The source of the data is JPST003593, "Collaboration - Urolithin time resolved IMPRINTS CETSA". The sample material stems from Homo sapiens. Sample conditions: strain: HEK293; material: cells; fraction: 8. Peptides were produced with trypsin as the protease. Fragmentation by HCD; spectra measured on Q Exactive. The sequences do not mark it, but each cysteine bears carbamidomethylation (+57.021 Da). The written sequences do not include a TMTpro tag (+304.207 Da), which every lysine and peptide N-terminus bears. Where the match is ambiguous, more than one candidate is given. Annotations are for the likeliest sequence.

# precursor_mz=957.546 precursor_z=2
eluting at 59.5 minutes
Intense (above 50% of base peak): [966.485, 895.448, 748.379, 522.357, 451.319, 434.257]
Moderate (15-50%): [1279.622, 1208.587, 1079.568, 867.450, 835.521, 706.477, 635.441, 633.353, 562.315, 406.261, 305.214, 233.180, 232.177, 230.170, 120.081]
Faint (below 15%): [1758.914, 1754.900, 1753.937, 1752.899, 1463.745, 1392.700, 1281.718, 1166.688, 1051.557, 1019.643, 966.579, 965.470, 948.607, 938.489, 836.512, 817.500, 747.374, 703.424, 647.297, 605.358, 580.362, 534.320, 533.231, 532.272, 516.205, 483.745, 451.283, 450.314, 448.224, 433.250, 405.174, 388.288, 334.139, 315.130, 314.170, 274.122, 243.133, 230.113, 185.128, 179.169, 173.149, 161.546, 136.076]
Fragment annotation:
451.319  y1 +K
522.357  y2 +A
635.441  y3 +L
706.477  y4 +A
835.521  y5 +E
948.607  y6 +I
1019.643  y7 +A
434.257  b1 +E
562.315  b2 +Q
633.353  b3 +A
748.379  b4 +D
895.448  b5 +F
966.485  b6 +A
1079.568  b7 +I
406.261  a1
534.320  a2
605.358  a3
867.450  a5
938.489  a6
185.128  int AI
243.133  int IE
314.170  int AIE
315.130  int QAD
334.139  int ADF
405.174  int ADFA
120.081  Imm-F
305.214  whole tag
Hits: {"EQADFAIEALAK": 0.55, "EQADFALEALAK": 0.45}
The I/L forms fit the peaks equally well.